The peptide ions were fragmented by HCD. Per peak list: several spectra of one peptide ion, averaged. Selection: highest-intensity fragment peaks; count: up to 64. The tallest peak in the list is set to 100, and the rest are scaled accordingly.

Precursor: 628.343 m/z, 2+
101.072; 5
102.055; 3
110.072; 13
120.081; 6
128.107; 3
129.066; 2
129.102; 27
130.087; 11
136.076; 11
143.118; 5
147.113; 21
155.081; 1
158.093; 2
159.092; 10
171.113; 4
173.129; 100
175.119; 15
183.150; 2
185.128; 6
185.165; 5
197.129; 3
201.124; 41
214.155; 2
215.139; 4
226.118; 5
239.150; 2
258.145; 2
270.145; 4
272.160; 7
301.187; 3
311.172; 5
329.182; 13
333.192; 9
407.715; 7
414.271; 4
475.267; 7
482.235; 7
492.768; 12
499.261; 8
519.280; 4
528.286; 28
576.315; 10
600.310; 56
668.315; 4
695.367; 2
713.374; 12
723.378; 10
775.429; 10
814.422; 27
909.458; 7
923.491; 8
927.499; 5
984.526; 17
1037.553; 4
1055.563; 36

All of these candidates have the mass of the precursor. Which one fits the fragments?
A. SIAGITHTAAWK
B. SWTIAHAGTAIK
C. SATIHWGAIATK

Answer: A (SIAGITHTAAWK). Totals of matched b and y ions: 16 for A, 1 for B and 1 for C.

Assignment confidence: very strong, 99%
Annotated peaks: a2 173.129, b2 201.124, y10 1055.563, y10²⁺ 528.286, y1-H2O 129.102, y7 814.422, y1 147.113, y9 984.526, b4 329.182, immonium H 110.072, y6 713.374, y9²⁺ 492.768, y1-NH3 130.087, immonium W 159.092, y5 576.315, y2 333.192, b10 923.491, b3 272.160, y4 475.267, y7²⁺ 407.715, internal IA 185.128, internal GI-CO 143.118, y8 927.499, internal AG-CO 101.072, b4-H2O 311.172, internal GI 171.113, y10-H2O 1037.553, y10-H2O²⁺ 519.280, internal IT 215.139, a4 301.187, internal IT-H2O 197.129, y6-H2O 695.367, internal AG 129.066